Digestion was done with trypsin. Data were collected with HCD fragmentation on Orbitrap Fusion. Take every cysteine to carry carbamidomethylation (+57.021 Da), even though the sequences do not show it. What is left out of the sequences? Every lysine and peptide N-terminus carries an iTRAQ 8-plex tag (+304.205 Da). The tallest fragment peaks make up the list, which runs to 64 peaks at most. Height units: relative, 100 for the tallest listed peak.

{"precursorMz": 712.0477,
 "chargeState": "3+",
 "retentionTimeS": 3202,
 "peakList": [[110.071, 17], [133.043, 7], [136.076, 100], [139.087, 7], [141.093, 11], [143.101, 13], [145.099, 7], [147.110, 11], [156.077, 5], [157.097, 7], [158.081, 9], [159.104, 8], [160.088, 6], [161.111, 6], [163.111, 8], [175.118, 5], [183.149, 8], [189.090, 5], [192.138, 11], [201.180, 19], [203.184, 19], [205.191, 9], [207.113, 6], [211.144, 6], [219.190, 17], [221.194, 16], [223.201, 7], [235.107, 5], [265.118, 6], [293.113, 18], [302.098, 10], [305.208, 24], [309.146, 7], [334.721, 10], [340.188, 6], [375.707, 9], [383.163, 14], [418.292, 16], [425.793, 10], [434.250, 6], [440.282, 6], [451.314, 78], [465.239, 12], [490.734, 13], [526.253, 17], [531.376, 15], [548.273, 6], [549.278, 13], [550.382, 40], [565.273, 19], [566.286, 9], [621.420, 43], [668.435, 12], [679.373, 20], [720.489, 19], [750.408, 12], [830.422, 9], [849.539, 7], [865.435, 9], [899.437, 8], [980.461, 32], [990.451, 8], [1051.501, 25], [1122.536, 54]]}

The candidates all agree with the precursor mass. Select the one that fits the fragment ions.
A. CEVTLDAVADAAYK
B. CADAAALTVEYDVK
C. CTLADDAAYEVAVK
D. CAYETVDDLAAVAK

C fits best. A count of matched b and y ions gives 2 for A, 3 for B, 13 for C and 3 for D.

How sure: confident
Peak identities: Imm-Y (136.076); y1 (451.314); b8 (1122.536); y3 (621.420); y2 (550.382); b6 (980.461); b7 (1051.501); b3 (679.373); y4 (720.489); int(YE) (293.113); b1 (465.239); b4 (750.408); int(ADD) (302.098); b5 (865.435); b2 (566.286); Imm-C(cam) (133.043); y5 (849.539); int(AY-28) (207.113); b2-18 (548.273); int(YE-28) (265.118); int(AY) (235.107)